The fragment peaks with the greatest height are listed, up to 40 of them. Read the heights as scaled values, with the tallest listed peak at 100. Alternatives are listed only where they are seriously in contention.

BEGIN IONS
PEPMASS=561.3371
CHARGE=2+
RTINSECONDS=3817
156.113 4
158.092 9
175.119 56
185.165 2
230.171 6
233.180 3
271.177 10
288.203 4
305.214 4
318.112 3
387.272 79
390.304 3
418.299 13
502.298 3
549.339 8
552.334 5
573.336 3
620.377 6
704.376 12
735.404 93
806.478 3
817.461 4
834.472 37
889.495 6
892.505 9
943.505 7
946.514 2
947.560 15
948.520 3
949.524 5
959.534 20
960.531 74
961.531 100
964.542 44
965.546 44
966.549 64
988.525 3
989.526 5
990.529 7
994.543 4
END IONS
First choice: (tmtpro)-LMADVLR, near certain
Molecular formula: C43[13C]7H89N11[15N]2O13S
Theoretical neutral mass: 1120.6599 Da
Explained intensity: 47%
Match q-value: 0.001
Precursor neutral mass: 1120.660 Da
Order not shown by the fragments: none
Peak annotations: y1-NH3+ = 158.092, y1+ = 175.119, y2-NH3+ = 271.177, y2+ = 288.203, intact tag = 305.214, internal MAD = 318.112, y3+ = 387.272, a1+ = 390.304, b1+ = 418.299, y4+ = 502.298, b2+ = 549.339, precursor-H2O++ = 552.334, y5+ = 573.336, b3+ = 620.377, y6+ = 704.376, b4+ = 735.404, a5+ = 806.478, b5+ = 834.472, b6+ = 947.560

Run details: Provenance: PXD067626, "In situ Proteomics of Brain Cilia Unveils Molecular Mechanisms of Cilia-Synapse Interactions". The biological source of the sample is Mus musculus. Conditions of this sample: extract: streptavidin-enriched biotinylated proteins; fraction: fraction 8. The protease here was trypsin. For these spectra the fragmentation method was HCD.